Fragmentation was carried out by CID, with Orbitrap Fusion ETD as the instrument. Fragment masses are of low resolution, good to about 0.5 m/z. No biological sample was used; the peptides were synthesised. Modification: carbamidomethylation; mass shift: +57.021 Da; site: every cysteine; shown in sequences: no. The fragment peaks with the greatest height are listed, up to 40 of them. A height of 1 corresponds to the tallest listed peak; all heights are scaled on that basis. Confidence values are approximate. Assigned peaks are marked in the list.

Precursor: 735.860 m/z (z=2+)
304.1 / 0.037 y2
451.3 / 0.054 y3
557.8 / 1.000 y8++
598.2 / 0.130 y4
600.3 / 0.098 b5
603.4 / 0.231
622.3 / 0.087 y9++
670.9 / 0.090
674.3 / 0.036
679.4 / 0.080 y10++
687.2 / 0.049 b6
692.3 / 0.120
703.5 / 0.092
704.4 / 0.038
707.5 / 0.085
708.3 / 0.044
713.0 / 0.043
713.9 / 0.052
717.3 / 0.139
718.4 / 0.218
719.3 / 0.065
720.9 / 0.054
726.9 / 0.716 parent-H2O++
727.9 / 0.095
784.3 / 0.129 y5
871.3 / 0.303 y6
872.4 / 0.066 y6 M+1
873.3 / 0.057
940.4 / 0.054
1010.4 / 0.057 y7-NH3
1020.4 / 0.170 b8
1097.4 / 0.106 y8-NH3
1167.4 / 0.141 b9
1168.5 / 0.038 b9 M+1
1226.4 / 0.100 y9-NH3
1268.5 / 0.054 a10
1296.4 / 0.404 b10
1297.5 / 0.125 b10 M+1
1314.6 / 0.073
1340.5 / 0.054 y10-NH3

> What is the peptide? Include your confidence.
INESRSWFFER, 99%

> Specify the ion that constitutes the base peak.
At m/z 557.8: y8++, corresponding to the last 8 residues (SRSWFFER), charge 2+.